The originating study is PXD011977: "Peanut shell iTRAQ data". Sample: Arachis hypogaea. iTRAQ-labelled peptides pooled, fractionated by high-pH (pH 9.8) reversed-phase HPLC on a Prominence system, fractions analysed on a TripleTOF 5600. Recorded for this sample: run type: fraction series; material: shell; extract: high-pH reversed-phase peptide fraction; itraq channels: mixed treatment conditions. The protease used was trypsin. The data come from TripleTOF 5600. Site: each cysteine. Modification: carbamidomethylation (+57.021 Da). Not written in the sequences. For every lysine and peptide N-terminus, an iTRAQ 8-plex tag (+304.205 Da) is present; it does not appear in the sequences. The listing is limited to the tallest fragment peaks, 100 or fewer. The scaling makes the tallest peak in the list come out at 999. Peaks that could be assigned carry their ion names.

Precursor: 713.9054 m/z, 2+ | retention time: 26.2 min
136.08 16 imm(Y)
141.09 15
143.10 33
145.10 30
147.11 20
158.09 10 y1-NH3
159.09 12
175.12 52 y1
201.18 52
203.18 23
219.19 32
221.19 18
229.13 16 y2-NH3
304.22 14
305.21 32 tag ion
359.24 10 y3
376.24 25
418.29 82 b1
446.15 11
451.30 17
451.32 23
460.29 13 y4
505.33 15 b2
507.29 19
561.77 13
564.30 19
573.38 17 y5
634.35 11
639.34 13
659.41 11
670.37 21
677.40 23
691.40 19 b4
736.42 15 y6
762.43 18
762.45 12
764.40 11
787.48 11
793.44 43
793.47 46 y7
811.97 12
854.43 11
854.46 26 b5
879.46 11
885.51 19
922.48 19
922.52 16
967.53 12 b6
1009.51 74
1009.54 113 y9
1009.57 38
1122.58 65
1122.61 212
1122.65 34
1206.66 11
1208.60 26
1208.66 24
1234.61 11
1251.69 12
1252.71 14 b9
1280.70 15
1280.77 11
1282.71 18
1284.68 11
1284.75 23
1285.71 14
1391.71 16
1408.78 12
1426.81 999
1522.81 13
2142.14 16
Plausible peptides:
* LSEGYLTLAR (firm, 99%)
Molecular formula: C57[13C]7H107N16[15N]O19
Backbone bonds with an ion: 8 of 9
Protein match: 26S proteasome non-ATPase regulatory subunit 2 homolog (Ahy_A03g015199, A0A445E060)
Position in protein: 322-331
Order not fixed by the main ion series: L8-A9